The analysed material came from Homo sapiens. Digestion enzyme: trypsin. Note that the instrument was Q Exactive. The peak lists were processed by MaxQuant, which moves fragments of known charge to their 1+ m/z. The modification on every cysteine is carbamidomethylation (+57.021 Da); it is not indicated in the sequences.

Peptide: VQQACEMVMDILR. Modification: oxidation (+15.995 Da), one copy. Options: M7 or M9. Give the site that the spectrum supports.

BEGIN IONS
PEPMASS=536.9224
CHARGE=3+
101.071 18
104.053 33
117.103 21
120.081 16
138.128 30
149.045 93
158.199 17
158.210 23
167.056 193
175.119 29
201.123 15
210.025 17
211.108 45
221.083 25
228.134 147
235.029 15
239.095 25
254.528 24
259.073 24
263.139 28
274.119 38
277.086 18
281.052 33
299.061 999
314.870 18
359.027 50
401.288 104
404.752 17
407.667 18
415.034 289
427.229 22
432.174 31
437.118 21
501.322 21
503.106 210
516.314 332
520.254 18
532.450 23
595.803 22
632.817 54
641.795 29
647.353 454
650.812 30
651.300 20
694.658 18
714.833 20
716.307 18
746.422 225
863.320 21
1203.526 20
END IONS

M7 accounts for y5+ at 647.353 and y6+ at 746.422, which M9 cannot do. M7 is the modified position, so the peptide reads VQQACEM(+15.99)VMDILR.

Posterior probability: 0.99
Fragment assignments: y1+ at 175.119, y3+ at 401.288, y4+ at 516.314, y5+ at 647.353, y6+ at 746.422, b2+ at 228.134, b4+ at 427.229, b6+ at 716.307, b2-NH3+ at 211.108, internal CEM(+15.99) at 437.118, imm Q at 101.071, imm M at 104.053